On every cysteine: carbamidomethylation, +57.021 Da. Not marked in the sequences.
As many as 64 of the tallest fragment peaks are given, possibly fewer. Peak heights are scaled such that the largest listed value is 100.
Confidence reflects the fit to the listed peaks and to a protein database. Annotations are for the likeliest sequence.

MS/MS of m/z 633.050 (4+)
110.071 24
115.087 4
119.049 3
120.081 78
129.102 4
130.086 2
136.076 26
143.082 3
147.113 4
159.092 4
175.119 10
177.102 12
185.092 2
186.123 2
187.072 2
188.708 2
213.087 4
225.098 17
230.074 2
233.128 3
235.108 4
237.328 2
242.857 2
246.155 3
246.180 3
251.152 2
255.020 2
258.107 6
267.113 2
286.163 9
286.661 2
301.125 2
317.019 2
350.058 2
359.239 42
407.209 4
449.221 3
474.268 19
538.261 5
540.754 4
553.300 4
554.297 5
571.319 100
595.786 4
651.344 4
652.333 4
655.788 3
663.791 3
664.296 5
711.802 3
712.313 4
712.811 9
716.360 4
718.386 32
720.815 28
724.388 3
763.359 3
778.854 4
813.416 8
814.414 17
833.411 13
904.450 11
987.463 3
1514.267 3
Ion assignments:
imm. H 110.071
internal AA-CO 115.087
imm. F 120.081
imm. Y 136.076
internal AA 143.082
y1 175.119
internal PD-CO 185.092
internal AD 187.072
internal PD 213.087
b2 225.098
y2 246.155
internal AAD 258.107
y5^2 286.163
y3 359.239
y4 474.268
b5 538.261
b9^2 540.754
y5-NH3 554.297
y5 571.319
b6 651.344
b11^2 663.791
b11^2 isotope 664.296
b12-H2O^2 711.802
y6 718.386
b12^2 720.815
b7 814.414
y7 833.411
y8 904.450
y17-NH3^2 987.463
Rank 1: HSLEAIYHEMDNIAADFPDLAR as its M+1 isotope, probability 80%; HSLEAIYHEMDN[Deamidated]IAADFPDLAR, probability 10%

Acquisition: The biological material was derived from Homo sapiens. Precursors were fragmented using HCD.